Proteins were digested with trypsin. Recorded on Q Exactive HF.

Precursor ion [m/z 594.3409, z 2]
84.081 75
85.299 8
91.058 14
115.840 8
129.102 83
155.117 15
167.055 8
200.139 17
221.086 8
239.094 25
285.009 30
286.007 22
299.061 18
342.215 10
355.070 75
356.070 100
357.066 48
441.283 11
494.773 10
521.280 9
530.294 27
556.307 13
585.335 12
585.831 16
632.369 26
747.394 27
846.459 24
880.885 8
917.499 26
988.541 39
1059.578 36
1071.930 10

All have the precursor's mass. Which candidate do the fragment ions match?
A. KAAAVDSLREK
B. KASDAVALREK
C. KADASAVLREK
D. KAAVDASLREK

Choice A (KAAAVDSLREK). Matching the b and y ions to the spectrum gives 13 for A, 6 for B, 6 for C and 9 for D.

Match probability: 0.99
Assigned peaks: [(632.37, "y5"), (747.39, "y6"), (846.46, "y7"), (917.50, "y8"), (988.54, "y9"), (494.77, "y9++"), (1059.58, "y10"), (530.29, "y10++"), (200.14, "b2"), (342.22, "b4"), (441.28, "b5"), (556.31, "b6"), (521.28, "b10++"), (129.10, "y1-H2O"), (585.34, "parent-H2O++"), (585.83, "parent-NH3++"), (84.08, "immonium K-NH3")]